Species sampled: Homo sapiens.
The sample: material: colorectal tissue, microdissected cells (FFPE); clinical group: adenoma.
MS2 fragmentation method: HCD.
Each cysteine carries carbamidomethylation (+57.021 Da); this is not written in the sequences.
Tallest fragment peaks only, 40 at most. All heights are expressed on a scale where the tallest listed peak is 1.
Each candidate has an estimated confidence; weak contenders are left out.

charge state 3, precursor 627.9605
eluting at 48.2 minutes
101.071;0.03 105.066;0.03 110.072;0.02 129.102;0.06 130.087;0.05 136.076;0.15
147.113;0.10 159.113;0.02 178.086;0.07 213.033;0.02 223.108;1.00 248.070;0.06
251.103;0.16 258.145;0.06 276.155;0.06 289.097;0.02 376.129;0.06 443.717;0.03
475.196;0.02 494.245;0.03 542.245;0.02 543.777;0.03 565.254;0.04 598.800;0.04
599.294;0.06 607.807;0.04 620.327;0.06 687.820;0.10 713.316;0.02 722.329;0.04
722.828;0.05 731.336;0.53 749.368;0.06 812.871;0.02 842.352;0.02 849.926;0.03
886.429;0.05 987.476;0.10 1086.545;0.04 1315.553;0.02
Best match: [+42.0106]-KSYSCQVTHEGSTVEK [strong, 95%] / K[+42.0106]SYSCQVTHEGSTVEK [very weak, 5%]
Positional isomers that this scan does not fully resolve.
Chemical formula: C78H124N22O30S; Precursor mass error: +1.2 ppm; Share of listed intensity explained: 92%; Bonds covered: 11 of 15; Protein match: Immunoglobulin lambda constant 3 (IGLC3, P0DOY3); Position in protein: 83-98; Organism: Homo sapiens
Peak labels for the first candidate: 147.113 [y1 +K] | 276.155 [y2 +E] | 620.327 [y6] | 749.368 [y7 +E] | 886.429 [y8 +H] | 443.717 [y8^2] | 987.476 [y9 +T] | 494.245 [y9^2] | 1086.545 [y10 +V] | 543.777 [y10^2] | 607.807 [y11^2 +Q] | 687.820 [y12^2 +C] | 731.336 [y13^2 +S] | 812.871 [y14^2 +Y] | 542.245 [y14^3] | 258.145 [b2 +[+42.0106]-KS] | 129.102 [y1-H2O] | 130.087 [y1-NH3] | 598.800 [y11-H2O^2] | 599.294 [y11-NH3^2] | 722.329 [y13-H2O^2] | 722.828 [y13-NH3^2] | 223.108 [int(SY-CO)] | 248.070 [int(SC)] | 251.103 [int(SY)] | 289.097 [int(CQ)] | 376.129 [int(SCQ)] | 475.196 [int(SCQV)] | 101.071 [immonium Q] | 110.072 [immonium H] | 136.076 [immonium Y]